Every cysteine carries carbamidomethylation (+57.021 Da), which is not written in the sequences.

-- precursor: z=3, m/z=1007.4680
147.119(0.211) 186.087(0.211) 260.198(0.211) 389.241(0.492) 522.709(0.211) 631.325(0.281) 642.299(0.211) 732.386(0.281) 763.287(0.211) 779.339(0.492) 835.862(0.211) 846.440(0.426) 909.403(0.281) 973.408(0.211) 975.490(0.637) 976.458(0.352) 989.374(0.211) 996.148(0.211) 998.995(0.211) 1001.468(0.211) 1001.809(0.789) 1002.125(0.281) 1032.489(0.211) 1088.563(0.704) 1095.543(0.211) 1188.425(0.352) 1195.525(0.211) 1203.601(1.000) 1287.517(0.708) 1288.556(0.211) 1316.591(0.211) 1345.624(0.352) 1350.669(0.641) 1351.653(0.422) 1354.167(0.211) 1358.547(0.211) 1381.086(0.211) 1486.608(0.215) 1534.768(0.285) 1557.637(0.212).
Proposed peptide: NAEPTECEEQVAQALFDLENTNQELK - 99%
Mods: only the fixed ones; Chemical formula: C126H198N34O50S; Error: +3.5 ppm; Intensity explained: 57%; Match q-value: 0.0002; Measured neutral mass: 3019.382 Da
Fragment annotation: {"y10": 1203.601, "precursor-17^3": 1001.809, "b11": 1287.517, "y9": 1088.563, "y11": 1350.669, "y8": 975.490, "y3": 389.241, "y7": 846.440, "b10": 1188.425, "y13": 1534.768, "y6": 732.386, "b13": 1486.608, "b14": 1557.637, "b2": 186.087, "y2": 260.198, "precursor-18^3": 1001.468, "b12": 1358.547}

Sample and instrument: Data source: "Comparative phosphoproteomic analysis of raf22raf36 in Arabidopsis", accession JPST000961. The sample comes from Arabidopsis thaliana. Proteins were subjected to digestion with trypsin. MS instrument: TripleTOF 5600.